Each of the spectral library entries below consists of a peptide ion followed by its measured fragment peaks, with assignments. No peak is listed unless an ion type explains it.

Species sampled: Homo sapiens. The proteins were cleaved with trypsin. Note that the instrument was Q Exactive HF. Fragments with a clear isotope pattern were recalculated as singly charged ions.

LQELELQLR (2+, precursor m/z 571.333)
1. peak 158.0925 7 = y1-NH3+
2. peak 175.1188 33 = y1+
3. peak 215.1373 5 = int EL-CO
4. peak 225.1229 15 = b2-NH3+
5. peak 242.1499 29 = b2+
6. peak 243.1325 10 = int EL
7. peak 271.1758 7 = y2-NH3+
8. peak 288.2023 9 = y2+
9. peak 354.1689 10 = b3-NH3+
10. peak 371.1913 7 = b3+
11. peak 416.2575 8 = y3+
12. peak 529.3468 30 = y4+
13. peak 658.3868 18 = y5+
14. peak 771.4712 50 = y6+
15. peak 882.5029 11 = y7-H2O+
16. peak 883.4872 7 = y7-NH3+
17. peak 900.5175 100 = y7+
18. peak 1010.5601 12 = y8-H2O+
19. peak 1011.5449 25 = y8-NH3+
Reliability: very strong

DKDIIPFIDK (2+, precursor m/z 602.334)
1. peak 147.1128 33 = y1+
2. peak 183.1489 11 = int IP-CO
3. peak 201.1238 13 = int DI-CO
4. peak 211.1438 15 = int IP
5. peak 217.1334 13 = int PF-CO
6. peak 226.1184 39 = b2-H2O+
7. peak 229.1184 10 = int DI
8. peak 244.1290 22 = b2+
9. peak 245.1290 36 = int PF
10. peak 262.1397 32 = y2+
11. peak 341.1443 10 = b3-H2O+
12. peak 358.2119 23 = int IPF
13. peak 359.1557 25 = b3+
14. peak 375.2223 31 = y3+
15. peak 454.2325 10 = b4-H2O+
16. peak 472.2394 17 = b4+
17. peak 473.2385 36 = int PFID
18. peak 522.2912 9 = y4+
19. peak 619.3438 100 = y5+
20. peak 732.4305 17 = y6+
Reliability: very strong